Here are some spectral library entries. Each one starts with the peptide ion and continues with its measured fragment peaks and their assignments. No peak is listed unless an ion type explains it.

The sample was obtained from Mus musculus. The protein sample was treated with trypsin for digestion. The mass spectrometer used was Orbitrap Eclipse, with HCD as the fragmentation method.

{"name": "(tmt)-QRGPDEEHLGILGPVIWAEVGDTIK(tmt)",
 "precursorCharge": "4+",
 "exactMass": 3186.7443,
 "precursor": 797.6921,
 "Mz": [990.565, 971.039, 914.497, 861.523, 816.437, 787.927, 783.430, 762.454, 731.385, 705.433, 674.843, 646.332, 610.001, 590.406, 589.790, 489.359, 487.926, 450.231, 376.275, 230.170, 159.092, 110.071],
 "I": [13.1, 21.6, 58.5, 17.4, 46.2, 48.9, 16.7, 59.4, 52.6, 23.0, 84.3, 11.6, 17.8, 31.7, 36.3, 33.6, 14.0, 29.2, 100.0, 90.7, 45.8, 47.0],
 "ann": ["y7", "b16++", "b15++", "y6", "b13++", "b12++", "b5", "y5", "b11++", "y4", "b10++", "b9++", "b15+++", "y3", "b8++", "y2", "b11+++", "b10+++", "y1", "cleaved tag", "imm W", "imm H"]}
Confidence in the match: very strong